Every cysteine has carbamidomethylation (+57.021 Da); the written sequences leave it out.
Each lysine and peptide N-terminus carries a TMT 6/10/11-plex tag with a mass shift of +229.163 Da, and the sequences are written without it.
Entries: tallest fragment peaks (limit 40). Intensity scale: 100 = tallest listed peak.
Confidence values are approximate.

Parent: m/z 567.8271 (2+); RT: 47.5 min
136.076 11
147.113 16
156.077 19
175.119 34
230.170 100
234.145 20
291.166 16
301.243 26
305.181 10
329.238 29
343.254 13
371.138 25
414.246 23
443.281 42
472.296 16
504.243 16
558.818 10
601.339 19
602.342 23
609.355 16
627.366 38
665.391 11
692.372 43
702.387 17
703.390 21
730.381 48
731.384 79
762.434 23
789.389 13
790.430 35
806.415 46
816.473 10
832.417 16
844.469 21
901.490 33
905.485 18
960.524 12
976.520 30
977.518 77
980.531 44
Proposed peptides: {"VNPSYIGR": "99%"}
Modifications: only the fixed ones
Matched intensity: 42%
Backbone bonds with an ion: 5 of 7
Organism: Mus musculus
Stretches of unproven order: P3-S4, I6-G7
Fragment ions:
mz,ion
230.170,tag ion
806.415,y7
692.372,y6
443.281,b2
627.366,b4
790.430,b5
175.119,y1
329.238,b1
301.243,a1
762.434,a5
609.355,b4-H2O
789.389,y7-NH3
136.076,imm(Y)
558.818,parent-H2O++

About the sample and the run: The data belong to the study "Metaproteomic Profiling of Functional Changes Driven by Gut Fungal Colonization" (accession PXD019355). Sample: Mus musculus. Recorded for this sample: material: jejunal tissue. Cleavage enzyme: trypsin. Which instrument and fragmentation? Orbitrap Fusion Lumos and HCD.